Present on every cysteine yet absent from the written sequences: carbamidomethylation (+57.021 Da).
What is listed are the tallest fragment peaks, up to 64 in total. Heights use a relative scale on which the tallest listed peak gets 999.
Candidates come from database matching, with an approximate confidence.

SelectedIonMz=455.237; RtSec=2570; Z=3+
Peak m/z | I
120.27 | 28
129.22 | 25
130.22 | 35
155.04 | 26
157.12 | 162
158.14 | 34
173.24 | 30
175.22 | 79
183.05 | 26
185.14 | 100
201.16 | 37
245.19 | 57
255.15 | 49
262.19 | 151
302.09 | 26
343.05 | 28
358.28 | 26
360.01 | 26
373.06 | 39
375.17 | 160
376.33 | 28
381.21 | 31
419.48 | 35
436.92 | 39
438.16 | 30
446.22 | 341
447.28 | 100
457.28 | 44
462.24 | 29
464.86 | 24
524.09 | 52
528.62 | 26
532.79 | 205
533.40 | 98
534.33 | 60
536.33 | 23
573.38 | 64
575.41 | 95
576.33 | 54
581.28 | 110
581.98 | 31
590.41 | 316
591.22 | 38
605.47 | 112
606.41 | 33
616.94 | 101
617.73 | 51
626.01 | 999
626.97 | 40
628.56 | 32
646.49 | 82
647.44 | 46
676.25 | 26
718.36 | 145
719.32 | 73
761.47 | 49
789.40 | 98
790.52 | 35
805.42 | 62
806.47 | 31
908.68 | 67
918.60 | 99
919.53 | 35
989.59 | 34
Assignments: 175.22: y1 +R, 262.19: y2 +S, 375.17: y3 +L, 446.22: y4 +A, 575.41: y5 +E, 646.49: y6 +A, 761.47: y7 +D, 381.21: y7(2+), 532.79: y9(2+) +RF, 590.41: y10(2+) +D, 626.01: y11(2+) +A, 185.14: b2 +LA, 718.36: b6, 789.40: b7 +A, 918.60: b8 +E, 989.59: b9 +A, 245.19: y2-17, 358.28: y3-17, 581.28: y10-18(2+), 616.94: y11-18(2+), 157.12: a2 or y1-18, 376.33: y3+i, 447.28: y4+i, 647.44: y6+i, 719.32: b6+i, 790.52: b7+i, 919.53: b8+i
Peptide call: LADRFDAEALSR
ID confidence: 99%
Calculated mass: 1362.6892 Da; Bonds covered: 10 of 11; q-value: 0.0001; Residues the ladder does not order: R4-F5

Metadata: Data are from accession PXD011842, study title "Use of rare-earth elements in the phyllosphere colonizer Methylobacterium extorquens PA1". The analysed material came from Methylorubrum extorquens PA1. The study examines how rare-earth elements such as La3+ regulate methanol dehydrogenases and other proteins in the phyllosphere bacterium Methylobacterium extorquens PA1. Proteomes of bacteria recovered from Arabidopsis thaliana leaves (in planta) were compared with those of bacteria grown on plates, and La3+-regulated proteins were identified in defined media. Experimental condition: strain: PA1; material: bacterial cells. Protease used: trypsin. The peptide ions were fragmented by HCD; the mass spectrometer was Orbitrap Fusion. Fragment masses are of low resolution, good to about 0.5 m/z.